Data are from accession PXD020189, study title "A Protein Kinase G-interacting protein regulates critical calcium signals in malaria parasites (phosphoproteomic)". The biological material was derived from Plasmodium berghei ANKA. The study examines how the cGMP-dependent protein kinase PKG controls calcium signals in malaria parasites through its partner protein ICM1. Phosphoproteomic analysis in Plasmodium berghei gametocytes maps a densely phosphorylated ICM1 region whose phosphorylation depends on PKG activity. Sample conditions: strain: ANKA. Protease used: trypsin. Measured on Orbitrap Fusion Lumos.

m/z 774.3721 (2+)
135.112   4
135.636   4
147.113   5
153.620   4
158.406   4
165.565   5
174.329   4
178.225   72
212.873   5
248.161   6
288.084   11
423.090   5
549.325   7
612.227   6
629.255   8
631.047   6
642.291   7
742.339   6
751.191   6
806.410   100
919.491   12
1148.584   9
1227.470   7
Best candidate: GDDLNNIPC[Carbamidomethyl]STLTK
Reliability: fairly high
Mass error: -0.0 ppm
Explained intensity: 53%
Cleavages seen: 6 of 13
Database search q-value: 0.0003
Species: Plasmodium berghei
Measured neutral mass: 1546.730 Da
Identified fragments: y1+ 147.11; y2+ 248.16; b3+ 288.08; y5+ 549.33; b6-NH3+ 612.23; b6+ 629.26; b7+ 742.34; y7+ 806.41; y8+ 919.49